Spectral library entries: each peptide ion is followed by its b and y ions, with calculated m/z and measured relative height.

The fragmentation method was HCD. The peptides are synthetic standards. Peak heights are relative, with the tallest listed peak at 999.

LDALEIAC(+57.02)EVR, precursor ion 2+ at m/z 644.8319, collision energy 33
	175.119 / 117 = y1
	229.118 / 641 = b2
	274.187 / 151 = y2
	300.155 / 850 = b3
	317.652 / 8 = y5^2
	374.195 / 5 = y6^2
	403.230 / 61 = y3
	413.239 / 74 = b4
	495.258 / 7 = y8^2
	542.282 / 111 = b5
	563.261 / 257 = y4
	634.298 / 761 = y5
	655.366 / 13 = b6
	726.403 / 5 = b7
	747.382 / 816 = y6
	876.424 / 999 = y7
	886.434 / 4 = b8
	989.508 / 283 = y8
	1060.546 / 232 = y9
	1175.573 / 139 = y10

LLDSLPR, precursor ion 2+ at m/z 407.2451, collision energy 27
	175.119 / 18 = y1
	227.175 / 118 = b2
	272.172 / 49 = y2
	342.202 / 22 = b3
	350.703 / 7 = y6^2
	385.256 / 23 = y3
	429.234 / 4 = b4
	472.288 / 255 = y4
	587.315 / 999 = y5
	700.399 / 224 = y6

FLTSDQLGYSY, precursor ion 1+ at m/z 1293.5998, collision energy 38
	182.081 / 89 = y1
	261.160 / 999 = b2
	269.113 / 195 = y2
	362.207 / 360 = b3
	432.177 / 426 = y3
	449.239 / 46 = b4
	489.198 / 24 = y4
	564.266 / 145 = b5
	602.282 / 56 = y5
	692.325 / 52 = b6
	805.409 / 12 = b7

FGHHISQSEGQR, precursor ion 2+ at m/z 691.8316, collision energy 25
	175.119 / 58 = y1
	342.156 / 348 = b3
	360.199 / 87 = y3
	479.215 / 264 = b4
	489.242 / 37 = y4
	521.257 / 319 = y9^2
	576.274 / 82 = y5
	589.787 / 999 = y10^2
	592.299 / 434 = b5
	618.297 / 126 = y11^2
	679.331 / 79 = b6
	704.332 / 78 = y6
	791.364 / 675 = y7
	807.390 / 48 = b7
	904.448 / 444 = y8
	1023.464 / 62 = b9
	1041.507 / 459 = y9
	1208.544 / 53 = b11

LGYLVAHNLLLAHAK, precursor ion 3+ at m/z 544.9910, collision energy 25
	147.113 / 9 = y1
	171.113 / 126 = b2
	218.150 / 18 = y2
	270.169 / 12 = y5^2
	326.711 / 11 = y6^2
	334.176 / 160 = b3
	355.209 / 28 = y3
	426.246 / 65 = y4
	434.737 / 32 = b8^2
	440.274 / 12 = y8^2
	447.260 / 33 = b4
	491.279 / 37 = b9^2
	508.804 / 88 = y9^2
	539.330 / 192 = y5
	544.322 / 256 = y10^2
	546.329 / 10 = b5
	547.821 / 26 = b10^2
	593.856 / 452 = y11^2
	650.398 / 474 = y12^2
	652.414 / 102 = y6
	708.411 / 8 = b13^2
	731.930 / 519 = y13^2
	760.441 / 999 = y14^2
	765.498 / 11 = y7
	868.468 / 29 = b8
	879.541 / 57 = y8
	981.552 / 77 = b9
	1016.600 / 12 = y9
	1087.637 / 12 = y10
	1094.636 / 21 = b10

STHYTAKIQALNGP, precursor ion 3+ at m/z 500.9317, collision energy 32
	116.071 / 999 = y1
	173.092 / 599 = y2
	189.087 / 35 = b2
	287.135 / 21 = y3
	326.146 / 346 = b3
	395.198 / 51 = b7^2
	451.740 / 55 = b8^2
	489.209 / 144 = b4
	515.769 / 77 = b9^2
	551.288 / 263 = b10^2
	590.257 / 68 = b5
	599.315 / 87 = y6
	607.830 / 126 = b11^2
	661.294 / 193 = b6
	664.852 / 25 = b12^2
	693.362 / 30 = b13^2
	789.389 / 69 = b7
	902.473 / 46 = b8
	1030.532 / 29 = b9
	1101.569 / 22 = b10

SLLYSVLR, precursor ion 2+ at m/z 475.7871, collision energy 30
	175.119 / 96 = y1
	201.123 / 621 = b2
	288.203 / 23 = y2
	314.207 / 105 = b3
	375.729 / 11 = y6^2
	387.271 / 41 = y3
	474.303 / 514 = y4
	637.367 / 999 = y5
	750.451 / 960 = y6
	863.535 / 10 = y7

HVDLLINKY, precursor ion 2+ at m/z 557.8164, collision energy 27
	182.081 / 105 = y1
	237.135 / 696 = b2
	289.668 / 13 = b5^2
	310.176 / 364 = y2
	346.211 / 15 = b6^2
	352.162 / 166 = b3
	403.232 / 4 = b7^2
	424.219 / 314 = y3
	465.246 / 306 = b4
	467.279 / 48 = b8^2
	537.303 / 105 = y4
	578.330 / 999 = b5
	650.387 / 59 = y5
	691.414 / 744 = b6
	763.471 / 75 = y6
	805.457 / 443 = b7
	878.498 / 408 = y7
	933.552 / 44 = b8
	977.567 / 159 = y8

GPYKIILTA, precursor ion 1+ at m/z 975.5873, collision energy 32
	155.081 / 273 = b2
	318.145 / 446 = b3
	446.240 / 432 = b4
	559.324 / 999 = b5
	672.408 / 842 = b6
	785.492 / 286 = b7

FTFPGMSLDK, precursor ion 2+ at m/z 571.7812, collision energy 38
	147.113 / 130 = y1
	249.123 / 284 = b2
	262.140 / 211 = y2
	297.152 / 11 = y5^2
	374.189 / 502 = y7^2
	375.224 / 148 = y3
	447.723 / 24 = y8^2
	462.256 / 289 = y4
	593.296 / 116 = y5
	650.318 / 395 = y6
	747.371 / 999 = y7
	894.439 / 180 = y8
	995.487 / 38 = y9

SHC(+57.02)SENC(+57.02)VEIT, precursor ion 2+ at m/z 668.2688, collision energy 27
	120.066 / 84 = y1
	225.098 / 47 = b2
	233.150 / 243 = y2
	358.127 / 19 = b6^2
	362.192 / 34 = y3
	385.129 / 33 = b3
	438.142 / 221 = b7^2
	461.261 / 5 = y4
	472.161 / 20 = b4
	487.676 / 174 = b8^2
	552.198 / 295 = b9^2
	601.203 / 62 = b5
	608.740 / 28 = b10^2
	621.291 / 4 = y5
	715.246 / 84 = b6
	875.277 / 266 = b7
	974.345 / 263 = b8
	1103.388 / 999 = b9
	1216.472 / 38 = b10